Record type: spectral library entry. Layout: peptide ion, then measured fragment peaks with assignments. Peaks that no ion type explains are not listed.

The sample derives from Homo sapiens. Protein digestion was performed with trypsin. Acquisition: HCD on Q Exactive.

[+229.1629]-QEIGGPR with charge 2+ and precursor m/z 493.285
(155.081, 62) (internal GP),(158.092, 182) (y1-NH3),(175.119, 304) (y1),(230.170, 564) (tag ion),(255.145, 582) (y2-NH3),(272.171, 83) (y2)
(312.167, 274) (y3-NH3),(329.193, 92) (y3),(330.234, 211) (a1),(358.229, 374) (b1),(369.188, 320) (y4-NH3),(386.214, 130) (y4)
(459.277, 253) (a2),(482.271, 36) (y5-NH3),(484.277, 24) (prec-H2O 2+),(484.771, 67) (prec-NH3 2+),(487.272, 1000) (b2),(499.299, 432) (y5)
(572.360, 124) (a3),(600.355, 247) (b3),(610.330, 24) (y6-H2O),(611.314, 28) (y6-NH3),(628.340, 209) (y6),(657.378, 456) (b4)
(686.403, 103) (a5),(714.398, 658) (b5)
Confidence in the match: 99%

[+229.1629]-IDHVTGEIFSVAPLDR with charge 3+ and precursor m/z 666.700
(120.081, 195) (imm(F)),(159.076, 105) (internal TG),(175.119, 488) (y1),(183.149, 188) (internal PL-CO),(187.071, 65) (internal GE),(211.144, 107) (internal PL)
(230.170, 499) (tag ion),(270.109, 62) (internal TGE-H2O),(273.119, 67) (y2-NH3),(288.119, 160) (internal TGE),(298.174, 529) (b3 2+),(326.171, 86) (internal PLD)
(343.255, 86) (b1),(347.708, 150) (b4 2+),(389.226, 154) (b5-H2O 2+),(398.232, 275) (b5 2+),(417.737, 248) (b6-H2O 2+),(426.742, 380) (b6 2+)
(458.282, 817) (b2),(482.258, 98) (b7-H2O 2+),(483.257, 264) (y4-NH3),(491.264, 574) (b7 2+),(500.283, 302) (y4),(547.806, 85) (b8 2+)
(567.346, 198) (a3),(571.320, 306) (y5),(577.331, 58) (b3-H2O),(595.340, 1000) (b3),(670.389, 193) (y6),(694.410, 267) (b4)
(757.420, 450) (y7),(904.489, 490) (y8),(953.526, 60) (a7),(981.520, 203) (b7),(1017.575, 138) (y9),(1203.634, 104) (y11)
(1304.681, 88) (y12)
Confidence in the match: 99%

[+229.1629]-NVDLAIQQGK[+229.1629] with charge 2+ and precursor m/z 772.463
(230.170, 1000) (tag ion),(344.213, 295) (b1),(376.276, 184) (y1),(415.287, 113) (a2),(433.297, 254) (y2),(443.283, 121) (b2)
(544.330, 82) (y3-NH3),(558.308, 647) (b3),(561.357, 211) (y3),(671.392, 255) (b4),(689.414, 190) (y4),(714.437, 42) (a5)
(742.431, 392) (b5),(763.951, 102) (prec-NH3 2+),(802.497, 148) (y5),(855.516, 252) (b6),(873.538, 161) (y6),(983.572, 106) (b7)
(986.623, 168) (y7),(1101.648, 79) (y8),(1200.725, 36) (y9)
Confidence in the match: 99%

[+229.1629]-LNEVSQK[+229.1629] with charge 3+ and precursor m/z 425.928
(216.098, 12) (internal SQ),(230.171, 451) (tag ion),(244.157, 35) (y2-NH3 2+),(252.671, 11) (y2 2+),(315.260, 103) (a1),(343.255, 313) (b1)
(376.276, 556) (y1),(429.303, 64) (a2),(457.298, 669) (b2),(486.323, 31) (y2-H2O),(487.308, 176) (y2-NH3),(504.335, 166) (y2)
(558.346, 543) (a3),(568.331, 13) (b3-H2O),(569.313, 14) (b3-NH3),(573.362, 13) (y3-H2O),(574.342, 49) (y3-NH3),(586.341, 1000) (b3)
(591.367, 496) (y3),(657.414, 37) (a4),(685.411, 70) (b4),(754.429, 13) (b5-H2O)
Confidence in the match: 98%

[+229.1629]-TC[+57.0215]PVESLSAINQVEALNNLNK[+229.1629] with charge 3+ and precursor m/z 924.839
(183.113, 149) (internal SL-H2O),(201.087, 100) (internal EA),(201.123, 99) (internal SL),(228.134, 185) (internal IN),(230.170, 1000) (tag ion),(243.109, 359) (internal NQ)
(331.217, 111) (b1),(342.178, 196) (internal NQV),(376.276, 603) (y1),(473.292, 117) (y2-NH3),(490.318, 741) (y2),(491.248, 505) (b2)
(603.403, 370) (y3),(659.374, 130) (a4),(687.370, 550) (b4),(717.447, 306) (y4),(814.465, 160) (y5-NH3),(816.413, 831) (b5)
(831.489, 584) (y5),(885.433, 338) (b6-H2O),(903.445, 561) (b6),(944.571, 241) (y6),(988.534, 114) (a7),(1015.617, 178) (y7)
(1016.527, 324) (b7),(1085.551, 204) (b8-H2O),(1103.560, 403) (b8),(1127.630, 184) (y8-NH3),(1144.654, 362) (y8),(1156.587, 285) (b9-H2O)
(1174.598, 506) (b9),(1243.722, 126) (y9),(1287.682, 210) (b10),(1401.722, 124) (b11)
Confidence in the match: 99%

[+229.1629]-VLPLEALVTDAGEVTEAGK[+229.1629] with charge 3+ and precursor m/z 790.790
(183.113, 47) (internal VT-H2O),(187.072, 64) (internal DA),(201.124, 69) (internal VT),(213.160, 26) (internal LV),(217.083, 68) (internal TD),(230.171, 223) (tag ion)
(231.098, 24) (internal TE),(258.109, 47) (internal AGE),(288.120, 42) (internal TDA),(298.141, 29) (internal VTD-H2O),(301.244, 37) (a1),(316.151, 27) (internal VTD)
(329.240, 145) (b1),(340.188, 53) (internal PLE),(345.141, 36) (internal TDAG),(373.137, 26) (internal DAGE),(376.277, 208) (y1),(387.188, 26) (internal VTDA)
(411.225, 29) (internal PLEA),(433.298, 616) (y2),(442.324, 440) (b2),(504.336, 458) (y3),(524.310, 26) (internal PLEAL),(615.367, 38) (y4-H2O)
(624.468, 25) (a4),(633.379, 234) (y4),(652.462, 233) (b4),(734.427, 532) (y5),(753.510, 41) (a5),(781.505, 521) (b5)
(824.546, 47) (a6),(833.496, 206) (y6),(852.542, 1000) (b6),(937.631, 40) (a7),(962.539, 56) (y7),(965.626, 474) (b7)
(1019.560, 160) (y8),(1064.694, 177) (b8),(1090.598, 63) (y9),(1165.745, 27) (b9),(1205.622, 32) (y10),(1280.766, 45) (b10)
(1306.675, 61) (y11)
Confidence in the match: 99%